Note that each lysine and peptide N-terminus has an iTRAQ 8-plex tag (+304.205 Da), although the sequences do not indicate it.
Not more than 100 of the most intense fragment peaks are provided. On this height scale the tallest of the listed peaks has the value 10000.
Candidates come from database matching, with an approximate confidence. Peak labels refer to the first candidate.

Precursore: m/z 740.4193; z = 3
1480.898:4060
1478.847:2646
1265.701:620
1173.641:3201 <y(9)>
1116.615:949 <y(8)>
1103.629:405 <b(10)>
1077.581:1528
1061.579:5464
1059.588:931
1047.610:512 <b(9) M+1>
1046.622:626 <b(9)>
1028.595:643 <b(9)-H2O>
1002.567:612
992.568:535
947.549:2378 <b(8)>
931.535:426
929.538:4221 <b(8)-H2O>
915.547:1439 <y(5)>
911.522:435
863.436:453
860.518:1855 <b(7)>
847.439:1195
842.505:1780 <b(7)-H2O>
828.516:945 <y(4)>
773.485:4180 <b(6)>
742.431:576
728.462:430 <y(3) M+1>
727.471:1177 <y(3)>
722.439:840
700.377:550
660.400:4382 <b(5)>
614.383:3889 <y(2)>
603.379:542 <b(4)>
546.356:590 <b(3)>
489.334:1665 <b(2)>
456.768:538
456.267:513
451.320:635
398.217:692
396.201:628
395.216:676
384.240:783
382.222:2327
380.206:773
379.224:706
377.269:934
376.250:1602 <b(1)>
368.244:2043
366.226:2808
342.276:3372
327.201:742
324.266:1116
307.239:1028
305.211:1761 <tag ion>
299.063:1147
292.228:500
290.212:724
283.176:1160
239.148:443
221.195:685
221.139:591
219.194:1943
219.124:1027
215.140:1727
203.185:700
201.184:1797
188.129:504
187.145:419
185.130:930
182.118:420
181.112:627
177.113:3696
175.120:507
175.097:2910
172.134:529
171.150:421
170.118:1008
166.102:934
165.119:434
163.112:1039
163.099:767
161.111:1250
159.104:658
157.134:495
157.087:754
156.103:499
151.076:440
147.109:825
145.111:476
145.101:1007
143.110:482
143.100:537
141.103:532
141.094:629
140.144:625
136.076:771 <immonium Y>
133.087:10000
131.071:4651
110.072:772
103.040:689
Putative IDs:
* AIGGGLSSVGGGSSTIKY (prob. 99%)
Mods: only the fixed ones; Formula: C83[13C]14H163N25[15N]2O31; Error: -2.6 ppm; Matched intensity: 30%; Cleavages seen: 14 of 17; Peptide ends: one end was not made by the enzyme

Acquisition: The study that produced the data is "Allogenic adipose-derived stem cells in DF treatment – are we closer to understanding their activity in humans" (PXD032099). Biological source: Homo sapiens. Sample conditions: material: wound scraping; clinical group: neuropathic diabetic foot ulcer. The digesting enzyme was trypsin. Tandem mass spectra were obtained on Q Exactive. The software merged each recognised isotope cluster into one peak at charge 1.